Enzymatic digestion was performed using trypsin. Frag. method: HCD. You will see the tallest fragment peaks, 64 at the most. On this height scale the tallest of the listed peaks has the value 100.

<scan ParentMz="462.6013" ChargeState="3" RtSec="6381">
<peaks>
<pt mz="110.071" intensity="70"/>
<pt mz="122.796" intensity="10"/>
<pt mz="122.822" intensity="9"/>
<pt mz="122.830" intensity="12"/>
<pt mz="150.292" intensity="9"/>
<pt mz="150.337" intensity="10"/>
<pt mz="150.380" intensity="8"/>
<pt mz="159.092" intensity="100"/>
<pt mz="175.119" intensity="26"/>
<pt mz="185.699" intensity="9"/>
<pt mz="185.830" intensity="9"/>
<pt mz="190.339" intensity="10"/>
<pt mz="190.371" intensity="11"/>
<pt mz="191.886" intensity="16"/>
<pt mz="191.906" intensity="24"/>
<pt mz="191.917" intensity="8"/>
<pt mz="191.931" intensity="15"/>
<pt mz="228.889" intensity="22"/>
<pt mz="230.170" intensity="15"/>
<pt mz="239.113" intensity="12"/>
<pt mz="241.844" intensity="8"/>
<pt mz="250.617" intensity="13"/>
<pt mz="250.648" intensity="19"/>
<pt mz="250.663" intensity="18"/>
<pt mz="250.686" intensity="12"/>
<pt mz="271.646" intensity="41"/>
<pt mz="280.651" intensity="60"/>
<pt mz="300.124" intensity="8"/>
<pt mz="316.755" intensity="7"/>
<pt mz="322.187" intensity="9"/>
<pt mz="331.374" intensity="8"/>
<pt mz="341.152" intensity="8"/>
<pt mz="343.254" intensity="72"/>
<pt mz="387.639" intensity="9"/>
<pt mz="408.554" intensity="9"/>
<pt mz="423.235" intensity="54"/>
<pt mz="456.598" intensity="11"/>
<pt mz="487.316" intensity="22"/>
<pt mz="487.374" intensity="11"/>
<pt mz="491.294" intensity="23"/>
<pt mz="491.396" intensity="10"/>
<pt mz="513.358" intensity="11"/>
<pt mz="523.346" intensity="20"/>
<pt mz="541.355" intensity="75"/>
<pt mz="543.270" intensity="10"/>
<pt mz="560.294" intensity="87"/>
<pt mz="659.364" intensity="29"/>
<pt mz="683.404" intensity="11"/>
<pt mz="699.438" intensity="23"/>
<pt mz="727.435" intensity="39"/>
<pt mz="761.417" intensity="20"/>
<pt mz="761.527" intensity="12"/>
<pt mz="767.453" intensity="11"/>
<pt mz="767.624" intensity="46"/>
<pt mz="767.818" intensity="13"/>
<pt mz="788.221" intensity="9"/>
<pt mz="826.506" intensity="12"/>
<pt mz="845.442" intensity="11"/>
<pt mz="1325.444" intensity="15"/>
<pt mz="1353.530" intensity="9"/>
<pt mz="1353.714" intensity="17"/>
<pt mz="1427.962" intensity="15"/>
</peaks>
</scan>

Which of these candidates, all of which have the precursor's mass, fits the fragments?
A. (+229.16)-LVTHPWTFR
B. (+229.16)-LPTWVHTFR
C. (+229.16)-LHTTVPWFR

B; (+229.16)-LPTWVHTFR. Totals of matched b and y ions: 4 for A, 11 for B and 3 for C.

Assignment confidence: high
What each peak is: 110.071 (immonium H), 159.092 (immonium W), 175.119 (y(1)), 230.170 (tag ion), 239.113 (int(HT)), 271.646 (y(4)-H2O++), 280.651 (y(4)++), 322.187 (y(2)), 343.254 (b(1)), 423.235 (y(3)), 456.598 (p-H2O+++), 513.358 (a(3)), 523.346 (b(3)-H2O), 541.355 (b(3)), 543.270 (y(4)-NH3), 560.294 (y(4)), 659.364 (y(5)), 699.438 (a(4)), 727.435 (b(4)), 826.506 (b(5)), 845.442 (y(6))